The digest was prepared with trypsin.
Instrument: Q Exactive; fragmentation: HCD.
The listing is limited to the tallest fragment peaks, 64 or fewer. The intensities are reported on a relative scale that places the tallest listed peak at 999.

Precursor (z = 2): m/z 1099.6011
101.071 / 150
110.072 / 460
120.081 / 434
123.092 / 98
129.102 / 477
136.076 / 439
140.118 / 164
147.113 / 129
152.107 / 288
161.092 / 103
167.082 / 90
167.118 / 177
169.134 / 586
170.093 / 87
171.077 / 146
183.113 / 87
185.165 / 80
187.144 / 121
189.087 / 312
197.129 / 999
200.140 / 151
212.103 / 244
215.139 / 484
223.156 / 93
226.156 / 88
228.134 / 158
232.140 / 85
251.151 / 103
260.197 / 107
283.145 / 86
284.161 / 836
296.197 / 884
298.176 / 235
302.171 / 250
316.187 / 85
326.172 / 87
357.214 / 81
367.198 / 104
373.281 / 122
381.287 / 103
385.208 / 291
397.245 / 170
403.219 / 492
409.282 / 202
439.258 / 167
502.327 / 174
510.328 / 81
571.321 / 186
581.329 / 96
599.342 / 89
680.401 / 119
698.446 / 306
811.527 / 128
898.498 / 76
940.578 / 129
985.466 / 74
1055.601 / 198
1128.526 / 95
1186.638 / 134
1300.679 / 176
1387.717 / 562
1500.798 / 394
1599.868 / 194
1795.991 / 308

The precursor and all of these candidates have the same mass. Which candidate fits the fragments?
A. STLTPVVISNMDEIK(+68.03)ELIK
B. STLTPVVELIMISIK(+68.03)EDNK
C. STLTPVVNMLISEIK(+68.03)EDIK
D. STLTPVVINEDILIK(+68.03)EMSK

Option: A; peptide: STLTPVVISNMDEIK(+68.03)ELIK. Matched b and y ions: 19 for A, 9 for B, 10 for C and 10 for D.

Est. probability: 99%
Peak assignments: {"147.11": "y1", "260.20": "y2", "373.28": "y3", "502.33": "y4", "698.45": "y5", "811.53": "y6", "940.58": "y7", "1055.60": "y8", "1186.64": "y9", "1300.68": "y10", "1387.72": "y11", "1500.80": "y12", "1599.87": "y13", "1795.99": "y15", "898.50": "y15^2+", "189.09": "b2", "302.17": "b3", "403.22": "b4", "599.34": "b6", "129.10": "y1-H2O", "171.08": "b2-H2O", "284.16": "b3-H2O", "385.21": "b4-H2O", "581.33": "b6-H2O", "680.40": "b7-H2O", "161.09": "a2", "169.13": "internal PV-CO", "187.14": "internal TL-CO", "197.13": "internal PV", "215.14": "internal TL", "296.20": "internal PVV", "298.18": "internal TPV", "316.19": "internal TLT", "326.17": "internal K(+68.03)E", "397.25": "internal TPVV", "409.28": "internal PVVI", "439.26": "internal EIK(+68.03)"}